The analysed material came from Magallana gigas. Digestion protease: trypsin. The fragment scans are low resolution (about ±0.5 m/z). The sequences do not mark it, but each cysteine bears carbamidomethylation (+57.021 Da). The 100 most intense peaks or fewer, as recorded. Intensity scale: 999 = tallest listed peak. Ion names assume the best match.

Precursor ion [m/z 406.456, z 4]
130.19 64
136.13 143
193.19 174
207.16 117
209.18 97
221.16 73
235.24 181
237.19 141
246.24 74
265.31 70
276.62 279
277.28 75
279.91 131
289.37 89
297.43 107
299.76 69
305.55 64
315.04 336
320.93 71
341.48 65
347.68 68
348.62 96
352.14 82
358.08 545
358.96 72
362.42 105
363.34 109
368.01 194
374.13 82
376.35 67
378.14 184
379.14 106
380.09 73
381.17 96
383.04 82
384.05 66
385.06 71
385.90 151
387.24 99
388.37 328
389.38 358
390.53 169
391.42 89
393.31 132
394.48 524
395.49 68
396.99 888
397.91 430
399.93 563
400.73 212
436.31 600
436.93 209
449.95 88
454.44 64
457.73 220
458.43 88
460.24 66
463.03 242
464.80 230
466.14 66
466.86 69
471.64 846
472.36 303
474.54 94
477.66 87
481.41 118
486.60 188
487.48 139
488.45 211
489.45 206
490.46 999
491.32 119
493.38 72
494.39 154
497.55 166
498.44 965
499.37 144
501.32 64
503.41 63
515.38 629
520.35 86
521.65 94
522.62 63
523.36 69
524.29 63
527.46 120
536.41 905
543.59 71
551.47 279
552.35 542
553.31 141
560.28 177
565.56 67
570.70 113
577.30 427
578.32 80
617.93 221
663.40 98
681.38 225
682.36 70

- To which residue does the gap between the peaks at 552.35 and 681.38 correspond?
  The gap is 129.03, which matches glutamate (E), residue mass 129.04.

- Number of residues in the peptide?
  The peptide has 14 residues.

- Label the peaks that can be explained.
  389.38	y3
552.35	y4
681.38	y5
498.44	y8(2+)
436.31	b8(2+)
471.64	b9(2+)
536.41	b10(2+)
358.08	b10(3+)
617.93	b11(2+)
315.04	b6(2+) or b9(3+)
136.13	immonium Y
553.31	y4 iso1
682.36	y5 iso1

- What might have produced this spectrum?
  GKDQAKNEAEYIEK
Match confidence: 95%